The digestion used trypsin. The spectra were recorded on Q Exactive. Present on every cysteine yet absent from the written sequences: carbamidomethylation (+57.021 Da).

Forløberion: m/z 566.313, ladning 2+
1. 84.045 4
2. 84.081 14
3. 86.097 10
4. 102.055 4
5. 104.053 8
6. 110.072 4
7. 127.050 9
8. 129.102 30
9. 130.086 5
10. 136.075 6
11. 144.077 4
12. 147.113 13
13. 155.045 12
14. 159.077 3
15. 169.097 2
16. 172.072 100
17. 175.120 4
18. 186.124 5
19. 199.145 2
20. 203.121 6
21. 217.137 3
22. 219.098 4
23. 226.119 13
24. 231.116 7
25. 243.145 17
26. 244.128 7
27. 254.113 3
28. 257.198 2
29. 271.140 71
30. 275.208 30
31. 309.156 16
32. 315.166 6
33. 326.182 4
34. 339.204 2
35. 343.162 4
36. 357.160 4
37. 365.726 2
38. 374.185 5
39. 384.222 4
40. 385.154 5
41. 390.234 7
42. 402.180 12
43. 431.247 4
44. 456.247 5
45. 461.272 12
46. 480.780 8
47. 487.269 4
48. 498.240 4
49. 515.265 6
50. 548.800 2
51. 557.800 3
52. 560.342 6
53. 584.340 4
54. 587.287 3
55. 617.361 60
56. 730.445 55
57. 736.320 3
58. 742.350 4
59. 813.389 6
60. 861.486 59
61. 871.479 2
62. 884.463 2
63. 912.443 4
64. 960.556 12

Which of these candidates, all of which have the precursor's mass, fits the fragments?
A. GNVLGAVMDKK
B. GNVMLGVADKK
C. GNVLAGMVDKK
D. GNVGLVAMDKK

Result: B, GNVMLGVADKK. Ion matches (b and y): 10 for A, 16 for B, 10 for C and 9 for D.

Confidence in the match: high, 99%
Labelled peaks: 147.113 = y1; 275.208 = y2; 390.234 = y3; 461.272 = y4; 560.342 = y5; 617.361 = y6; 730.445 = y7; 365.726 = y7^2; 861.486 = y8; 431.247 = y8^2; 960.556 = y9; 480.780 = y9^2; 172.072 = b2; 271.140 = b3; 402.180 = b4; 515.265 = b5; 129.102 = y1-18; 130.086 = y1-17; 257.198 = y2-18; 155.045 = b2-17; 254.113 = b3-17; 385.154 = b4-17; 498.240 = b5-17; 144.077 = a2; 243.145 = a3; 374.185 = a4; 487.269 = a5; 557.800 = precursor-17^2; 203.121 = internal-VM-28; 231.116 = internal-VM; 244.128 = internal-DK; 315.166 = internal-ADK; 343.162 = internal-GVAD; 84.081 = imm. K-17; 86.097 = imm. L/I; 104.053 = imm. M